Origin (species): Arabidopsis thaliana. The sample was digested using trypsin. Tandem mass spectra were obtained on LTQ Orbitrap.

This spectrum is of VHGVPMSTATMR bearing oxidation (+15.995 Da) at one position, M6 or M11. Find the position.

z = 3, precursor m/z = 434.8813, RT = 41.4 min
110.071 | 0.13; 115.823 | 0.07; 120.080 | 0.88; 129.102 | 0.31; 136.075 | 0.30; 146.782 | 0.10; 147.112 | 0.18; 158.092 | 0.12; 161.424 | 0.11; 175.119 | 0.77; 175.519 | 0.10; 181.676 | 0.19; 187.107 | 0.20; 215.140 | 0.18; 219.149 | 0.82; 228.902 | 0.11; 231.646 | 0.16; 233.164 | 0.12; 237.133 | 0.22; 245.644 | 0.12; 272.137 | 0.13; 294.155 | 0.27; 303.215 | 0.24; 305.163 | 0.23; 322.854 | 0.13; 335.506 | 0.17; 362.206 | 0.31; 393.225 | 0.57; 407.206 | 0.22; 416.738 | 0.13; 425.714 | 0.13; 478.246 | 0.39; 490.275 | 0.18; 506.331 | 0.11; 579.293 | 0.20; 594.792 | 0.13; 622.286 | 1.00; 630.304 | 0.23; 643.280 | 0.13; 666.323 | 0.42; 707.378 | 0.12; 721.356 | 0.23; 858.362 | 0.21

Evidence: y_3 at 407.206, y_4 at 478.246 and y_6 at 666.323. Fits M6. Does not fit M11. The peptide is VHGVPM[Oxidation]STATMR, with the modification on M6.

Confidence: 99%
Interpreted peaks: y_1 at 175.119, b_4 at 393.225, y_6 at 666.323, y_4 at 478.246, b_3 at 294.155, b_2 at 237.133, y_3 at 407.206, y_5 at 579.293, b_5 at 490.275, imm H at 110.071, b_5++ at 245.644, y_1-NH3 at 158.092